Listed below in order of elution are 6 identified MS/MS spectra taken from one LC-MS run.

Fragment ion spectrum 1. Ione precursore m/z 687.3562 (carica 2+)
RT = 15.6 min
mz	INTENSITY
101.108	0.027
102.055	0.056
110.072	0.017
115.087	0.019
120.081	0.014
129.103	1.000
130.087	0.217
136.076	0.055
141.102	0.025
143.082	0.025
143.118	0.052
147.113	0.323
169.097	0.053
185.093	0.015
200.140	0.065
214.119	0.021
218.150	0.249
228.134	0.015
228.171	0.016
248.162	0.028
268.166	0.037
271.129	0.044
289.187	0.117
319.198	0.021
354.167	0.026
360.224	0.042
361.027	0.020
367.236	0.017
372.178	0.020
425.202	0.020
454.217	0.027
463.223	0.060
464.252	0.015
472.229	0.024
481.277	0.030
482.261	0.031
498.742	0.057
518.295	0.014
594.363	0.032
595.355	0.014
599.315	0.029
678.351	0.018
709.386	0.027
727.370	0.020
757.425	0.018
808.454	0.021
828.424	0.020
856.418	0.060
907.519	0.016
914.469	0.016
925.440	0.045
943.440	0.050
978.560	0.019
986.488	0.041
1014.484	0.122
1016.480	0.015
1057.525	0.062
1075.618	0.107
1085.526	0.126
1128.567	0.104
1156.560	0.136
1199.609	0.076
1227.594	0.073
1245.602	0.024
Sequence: (fo)-LETARQESAAAAK
Certainty: 90%
Elemental formula: C56H96N18O22 | Mass error: +2.3 ppm | Order taken from the database: L1-E2, A4-R5
Ion assignments: 101.108 is K immonium, 102.055 is E immonium, 115.087 is int. AA-CO, 129.103 is y1-H2O, 130.087 is y1-NH3, 143.082 is int. AA, 147.113 is y1, 200.140 is y2-H2O, 214.119 is int. AAA, 218.150 is y2, 271.129 is b2, 289.187 is y3, 354.167 is b3-H2O, 360.224 is y4, 372.178 is b3, 425.202 is b4-H2O, 463.223 is b8-H2O^2, 472.229 is b8^2, 498.742 is b9-H2O^2, 518.295 is y6, 599.315 is b5, 678.351 is precursor-H2O^2, 727.370 is b6, 828.424 is a7, 856.418 is b7, 914.469 is y9-NH3, 925.440 is b8-H2O, 943.440 is b8, 986.488 is a9, 1014.484 is b9, 1057.525 is a10, 1085.526 is b10, 1128.567 is a11, 1156.560 is b11, 1199.609 is a12, 1227.594 is b12

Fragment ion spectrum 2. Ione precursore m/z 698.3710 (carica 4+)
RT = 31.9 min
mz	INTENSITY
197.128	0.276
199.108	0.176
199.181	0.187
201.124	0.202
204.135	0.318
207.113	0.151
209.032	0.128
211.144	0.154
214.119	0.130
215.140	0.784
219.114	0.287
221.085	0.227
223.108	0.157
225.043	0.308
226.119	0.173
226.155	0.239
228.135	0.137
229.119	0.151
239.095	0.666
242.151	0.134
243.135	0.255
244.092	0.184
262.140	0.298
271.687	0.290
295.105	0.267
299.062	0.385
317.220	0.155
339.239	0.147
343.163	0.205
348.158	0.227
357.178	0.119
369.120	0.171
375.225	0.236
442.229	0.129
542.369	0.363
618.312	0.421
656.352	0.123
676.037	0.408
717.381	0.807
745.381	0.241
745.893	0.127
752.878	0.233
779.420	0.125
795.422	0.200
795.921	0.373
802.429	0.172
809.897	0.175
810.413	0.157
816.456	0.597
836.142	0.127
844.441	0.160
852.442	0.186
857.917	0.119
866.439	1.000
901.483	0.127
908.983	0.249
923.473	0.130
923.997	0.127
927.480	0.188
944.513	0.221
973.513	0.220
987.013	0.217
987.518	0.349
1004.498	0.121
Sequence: IELDRTFEERTNINIQVVNELDK as its M+2 isotope
Certainty: 90%
Elemental formula: C120H198N34O42 | Order taken from the database: I1-E2, L3-E8, E9-N12, I13-N14, N19-E20, D22-K23
Ion assignments: 215.140 is a2, 243.135 is b2, 262.140 is y2, 343.163 is int. VNE, 357.178 is int. NEL, 375.225 is y3, 442.229 is int. VVNE, 618.312 is y5, 717.381 is y6, 752.878 is b12^2, 816.456 is y7, 857.917 is b14-NH3^2, 866.439 is b14^2, 927.480 is y8-NH3, 944.513 is y8, 987.013 is b16^2, 987.518 is b16^2 isotope, 1004.498 is b8

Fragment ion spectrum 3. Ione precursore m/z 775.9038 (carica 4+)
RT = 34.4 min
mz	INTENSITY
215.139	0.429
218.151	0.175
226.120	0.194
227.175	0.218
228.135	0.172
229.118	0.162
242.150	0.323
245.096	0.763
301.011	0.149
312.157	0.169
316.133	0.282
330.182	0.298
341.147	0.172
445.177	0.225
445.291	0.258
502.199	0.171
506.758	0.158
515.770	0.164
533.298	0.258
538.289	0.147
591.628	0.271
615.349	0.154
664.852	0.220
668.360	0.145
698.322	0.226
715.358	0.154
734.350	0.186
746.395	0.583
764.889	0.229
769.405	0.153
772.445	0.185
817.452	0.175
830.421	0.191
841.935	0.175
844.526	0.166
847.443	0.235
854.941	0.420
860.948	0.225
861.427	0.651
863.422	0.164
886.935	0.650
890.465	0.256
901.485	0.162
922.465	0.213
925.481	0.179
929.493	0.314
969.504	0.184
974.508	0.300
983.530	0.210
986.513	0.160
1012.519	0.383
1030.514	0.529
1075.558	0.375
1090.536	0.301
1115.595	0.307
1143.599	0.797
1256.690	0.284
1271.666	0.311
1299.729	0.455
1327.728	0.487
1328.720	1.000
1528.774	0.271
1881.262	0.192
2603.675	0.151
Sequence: SGVDSLRDVTLLAPM(ox)AEGPVTIDWDRAAK as its M+1 isotope
Certainty: 90%
Elemental formula: C134H219N37O45S | Order taken from the database: S1-T10, P14-M15, A16-E17, P19-V20, W24-D25, R26-A27, A28-K29
Ion assignments: 215.139 is int. TL, 218.151 is y2, 226.120 is b3-H2O, 227.175 is int. LL, 229.118 is int. ID, 245.096 is int. PM(ox), 316.133 is int. APM(ox), 341.147 is b4-H2O, 445.177 is int. PM(ox)AE, 445.291 is y4, 502.199 is int. PM(ox)AEG, 506.758 is b10-H2O^2, 515.770 is b10^2, 538.289 is y9^2, 591.628 is y16^3, 664.852 is y12^2, 746.395 is y6, 764.889 is y14^2, 854.941 is y16-CH4SO^2, 861.427 is y7, 886.935 is y16^2, 922.465 is y17^2, 974.508 is y8, 1012.519 is b10-H2O, 1030.514 is b10, 1075.558 is y9, 1143.599 is b11, 1256.690 is b12, 1271.666 is y11, 1299.729 is a13, 1327.728 is b13, 1328.720 is y12, 1528.774 is y14

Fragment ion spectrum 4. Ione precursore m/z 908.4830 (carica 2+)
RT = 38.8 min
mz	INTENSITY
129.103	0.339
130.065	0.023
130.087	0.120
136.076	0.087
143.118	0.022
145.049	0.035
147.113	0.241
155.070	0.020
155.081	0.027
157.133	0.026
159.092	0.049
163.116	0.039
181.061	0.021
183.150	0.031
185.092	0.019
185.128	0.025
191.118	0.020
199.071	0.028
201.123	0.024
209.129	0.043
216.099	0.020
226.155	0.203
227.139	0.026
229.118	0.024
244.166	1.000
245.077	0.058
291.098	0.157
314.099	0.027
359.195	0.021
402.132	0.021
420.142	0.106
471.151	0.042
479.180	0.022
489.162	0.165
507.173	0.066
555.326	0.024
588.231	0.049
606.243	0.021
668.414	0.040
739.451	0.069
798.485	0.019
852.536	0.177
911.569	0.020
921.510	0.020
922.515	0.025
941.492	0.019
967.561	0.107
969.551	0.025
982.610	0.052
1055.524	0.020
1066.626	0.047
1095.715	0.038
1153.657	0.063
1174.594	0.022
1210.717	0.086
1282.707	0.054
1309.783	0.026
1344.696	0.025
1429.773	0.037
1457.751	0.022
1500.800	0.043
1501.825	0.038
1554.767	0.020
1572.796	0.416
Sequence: (fo)-FDESVDLALRLGIDPK
Certainty: 85%
Elemental formula: C81H130N20O27 | Mass error: +5.5 ppm | Order taken from the database: F1-D2, D6-L7, R10-G12
Ion assignments: 129.103 is y1-H2O, 130.087 is y1-NH3, 147.113 is y1, 157.133 is int. LA-CO, 185.128 is int. LA, 201.123 is int. DL-CO, 226.155 is y2-H2O, 227.139 is y2-NH3, 229.118 is int. DL, 244.166 is y2, 245.077 is int. DE, 291.098 is b2, 359.195 is y3, 402.132 is b3-H2O, 420.142 is b3, 479.180 is a4, 489.162 is b4-H2O, 507.173 is b4, 588.231 is b5-H2O, 606.243 is b5, 798.485 is y7, 911.569 is y8, 982.610 is y9, 1210.717 is y11, 1309.783 is y12, 1344.696 is b12, 1572.796 is b14

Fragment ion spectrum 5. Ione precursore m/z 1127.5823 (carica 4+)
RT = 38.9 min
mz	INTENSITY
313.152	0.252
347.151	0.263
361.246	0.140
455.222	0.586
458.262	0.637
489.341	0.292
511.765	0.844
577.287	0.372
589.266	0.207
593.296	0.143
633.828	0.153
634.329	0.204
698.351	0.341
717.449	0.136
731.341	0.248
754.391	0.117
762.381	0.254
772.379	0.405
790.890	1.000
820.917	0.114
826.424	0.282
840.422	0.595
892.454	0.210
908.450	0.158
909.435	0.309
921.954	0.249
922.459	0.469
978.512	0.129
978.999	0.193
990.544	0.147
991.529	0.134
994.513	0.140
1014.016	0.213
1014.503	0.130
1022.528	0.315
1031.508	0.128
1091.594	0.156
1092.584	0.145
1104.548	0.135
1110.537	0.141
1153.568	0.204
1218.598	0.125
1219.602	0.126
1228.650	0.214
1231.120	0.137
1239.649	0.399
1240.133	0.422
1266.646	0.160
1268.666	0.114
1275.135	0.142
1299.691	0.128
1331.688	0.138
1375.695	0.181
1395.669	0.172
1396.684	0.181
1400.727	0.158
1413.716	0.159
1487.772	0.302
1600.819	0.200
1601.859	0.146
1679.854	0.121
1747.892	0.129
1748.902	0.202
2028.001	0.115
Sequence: RYGTFFHLMLEQGVYLAPSQFEAAFLSTAHTSADIDKTIK as its M+3 isotope
Certainty: 98%
Elemental formula: C207H311N51O60S | Order taken from the database: R1-F6, P18-L26, S32-D34, I35-D36, T38-K40
Ion assignments: 313.152 is int. PSQ, 361.246 is y3, 455.222 is b7^2, 458.262 is int. IDKT, 489.341 is y4, 511.765 is b8^2, 577.287 is b9^2, 589.266 is int. PSQFE, 633.828 is b10^2, 634.329 is b10^2 isotope, 698.351 is b11^2, 717.449 is y6, 762.381 is b12^2, 772.379 is b6, 790.890 is b13^2, 840.422 is b14^2, 909.435 is b7, 921.954 is b15^2, 922.459 is b15^2 isotope, 978.512 is b16^2, 990.544 is y9, 994.513 is y28^3, 1014.016 is b17^2, 1022.528 is b8, 1091.594 is y10, 1153.568 is b9, 1228.650 is y11, 1231.120 is y23-NH3^2, 1239.649 is y23^2, 1266.646 is b10, 1275.135 is y24^2, 1299.691 is y12, 1331.688 is y25^2, 1395.669 is b11, 1396.684 is b11 isotope, 1400.727 is y13, 1487.772 is y14, 1679.854 is b14

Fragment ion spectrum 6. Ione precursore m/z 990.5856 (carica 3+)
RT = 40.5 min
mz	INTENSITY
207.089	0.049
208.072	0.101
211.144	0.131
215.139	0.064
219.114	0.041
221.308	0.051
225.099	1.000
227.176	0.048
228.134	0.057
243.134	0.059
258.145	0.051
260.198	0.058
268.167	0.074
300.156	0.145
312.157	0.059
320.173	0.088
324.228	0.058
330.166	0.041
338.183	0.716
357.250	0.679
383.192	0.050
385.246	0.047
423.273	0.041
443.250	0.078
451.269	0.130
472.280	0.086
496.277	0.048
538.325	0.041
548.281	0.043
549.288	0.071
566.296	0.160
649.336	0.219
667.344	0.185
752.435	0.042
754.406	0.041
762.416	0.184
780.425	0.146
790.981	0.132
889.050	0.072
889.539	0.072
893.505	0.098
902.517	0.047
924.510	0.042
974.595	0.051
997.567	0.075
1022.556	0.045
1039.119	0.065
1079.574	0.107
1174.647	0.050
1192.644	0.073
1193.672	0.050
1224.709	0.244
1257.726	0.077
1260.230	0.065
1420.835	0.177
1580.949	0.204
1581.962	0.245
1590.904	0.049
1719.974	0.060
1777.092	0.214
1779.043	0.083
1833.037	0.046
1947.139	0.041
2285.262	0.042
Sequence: SHLLDTILEGLPVPLIFIRQQIDPLK as its M+1 isotope
Certainty: 99%
Elemental formula: C139H230N34O37 | Order taken from the database: S1-H2, P12-V13, P14-I16, F17-I18, R19-I22, L25-K26
Ion assignments: 207.089 is b2-H2O, 211.144 is int. LP, 215.139 is int. TI, 225.099 is b2, 227.176 is int. LL, 243.134 is int. LE, 260.198 is y2, 268.167 is int. GLP, 300.156 is int. LEG, 312.157 is int. LDT-H2O, 320.173 is b3-H2O, 324.228 is int. PLI, 330.166 is int. LDT, 338.183 is b3, 357.250 is y3, 423.273 is a4, 443.250 is int. LLDT, 451.269 is b4, 472.280 is y4, 548.281 is b5-H2O, 549.288 is b5-H2O isotope, 566.296 is b5, 649.336 is b6-H2O, 667.344 is b6, 752.435 is a7, 762.416 is b7-H2O, 780.425 is b7, 790.981 is y13^2, 889.050 is y15^2, 893.505 is b8, 997.567 is y8, 1022.556 is b9, 1079.574 is b10, 1174.647 is b11-H2O, 1192.644 is b11, 1257.726 is y10, 1580.949 is y13, 1581.962 is y13 isotope, 1777.092 is y15

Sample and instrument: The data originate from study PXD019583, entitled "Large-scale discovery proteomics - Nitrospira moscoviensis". The origin of the sample is Nitrospira moscoviensis. Recorded for this sample: strain: M-1; genome: NZ_CP011801.1; material: cells; medium: NOB mineral salts medium with nitrite; setting: membrane bioreactor, steady state; extract: membrane protein fraction (DDM solubilised). The digestion used trypsin. Spectra were acquired on Q Exactive.